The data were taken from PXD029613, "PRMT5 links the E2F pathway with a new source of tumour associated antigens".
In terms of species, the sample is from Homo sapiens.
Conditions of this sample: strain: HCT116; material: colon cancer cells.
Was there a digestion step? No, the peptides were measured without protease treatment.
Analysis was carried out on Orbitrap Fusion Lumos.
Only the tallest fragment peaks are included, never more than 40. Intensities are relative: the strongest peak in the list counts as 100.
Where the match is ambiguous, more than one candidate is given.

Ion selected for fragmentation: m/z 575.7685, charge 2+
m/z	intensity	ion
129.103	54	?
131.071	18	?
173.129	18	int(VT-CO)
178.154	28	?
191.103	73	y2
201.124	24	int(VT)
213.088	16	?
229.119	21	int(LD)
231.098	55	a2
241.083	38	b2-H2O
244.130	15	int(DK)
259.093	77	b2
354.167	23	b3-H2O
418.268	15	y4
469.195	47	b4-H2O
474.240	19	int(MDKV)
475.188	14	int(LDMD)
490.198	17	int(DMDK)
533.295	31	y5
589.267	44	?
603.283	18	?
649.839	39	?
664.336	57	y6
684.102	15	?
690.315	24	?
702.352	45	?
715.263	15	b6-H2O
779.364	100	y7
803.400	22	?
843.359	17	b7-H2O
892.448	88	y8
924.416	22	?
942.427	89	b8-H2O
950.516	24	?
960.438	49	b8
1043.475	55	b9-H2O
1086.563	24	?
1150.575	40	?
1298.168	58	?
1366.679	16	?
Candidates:
1. EELDMDKVTA	99%
Elemental formula: C47H79N11O20S | Theoretical neutral mass: 1149.5224 Da | Intensity explained: 65% | Bonds covered: 6 of 9 | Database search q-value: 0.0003 | From protein: Zinc finger protein 704 (ZNF704, Q6ZNC4) | Position in protein: 78-87 | Organism: Homo sapiens